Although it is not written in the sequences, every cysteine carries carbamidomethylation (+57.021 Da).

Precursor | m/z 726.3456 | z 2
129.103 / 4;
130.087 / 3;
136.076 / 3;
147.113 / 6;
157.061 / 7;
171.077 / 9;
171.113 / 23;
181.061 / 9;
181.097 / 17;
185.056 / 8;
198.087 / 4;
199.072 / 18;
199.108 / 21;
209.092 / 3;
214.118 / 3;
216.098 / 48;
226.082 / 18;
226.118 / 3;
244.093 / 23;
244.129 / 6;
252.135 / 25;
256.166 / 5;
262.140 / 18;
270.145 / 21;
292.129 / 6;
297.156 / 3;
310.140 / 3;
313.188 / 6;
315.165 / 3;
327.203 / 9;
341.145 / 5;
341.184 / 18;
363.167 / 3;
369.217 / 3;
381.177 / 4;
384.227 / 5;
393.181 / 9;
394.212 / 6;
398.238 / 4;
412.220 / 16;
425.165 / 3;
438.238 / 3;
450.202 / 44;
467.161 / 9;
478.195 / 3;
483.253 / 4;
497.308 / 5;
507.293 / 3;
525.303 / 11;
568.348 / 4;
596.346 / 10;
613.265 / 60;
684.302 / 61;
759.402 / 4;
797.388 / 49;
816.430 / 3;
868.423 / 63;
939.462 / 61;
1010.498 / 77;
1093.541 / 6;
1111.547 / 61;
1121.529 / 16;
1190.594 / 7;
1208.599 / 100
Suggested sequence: NEPTAAALAYGMDK
Probability correct: 0.99
Also possible: none close
Molecular formula: C62H98N16O22S
Calculated monoisotopic mass: 1450.6762 Da
Bonds covered: 12 of 13
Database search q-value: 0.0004
Measured neutral mass: 1450.677 Da
Order not fixed by the main ion series: N1-E2
Assignments:
129.103: y1-H2O
130.087: y1-NH3
136.076: imm Y
147.113: y1
171.113: int. PT-CO
181.097: int. PT-H2O
199.108: int. PT
214.118: int. AAA
216.098: a2
226.082: b2-H2O
244.093: b2
244.129: y2-H2O
252.135: int. PTA-H2O
256.166: int. AAL
262.140: y2
270.145: int. PTA
292.129: int. AYG
315.165: int. TAAA
327.203: int. AAAL
341.145: b3
341.184: int. PTAA
393.181: y3
412.220: int. PTAAA
425.165: b4-NH3
450.202: y4
467.161: int. YGMD
525.303: int. PTAAAL
613.265: y5
684.302: y6
797.388: y7
868.423: y8
939.462: y9
1010.498: y10
1093.541: y11-H2O
1111.547: y11
1190.594: y12-H2O
1208.599: y12

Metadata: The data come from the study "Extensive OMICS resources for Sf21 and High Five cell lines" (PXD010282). Species in the dataset: Spodoptera frugiperda and Trichoplusia ni. Recorded for this sample: strain: High Five; material: cells; extract: tryptic peptides, high pH reversed-phase prefractionated; method: MaxQuant Andromeda peak list, HCD FTMS. Proteolytic enzyme: trypsin. Fragment m/z values are singly charged equivalents where a charge could be assigned, and as recorded otherwise.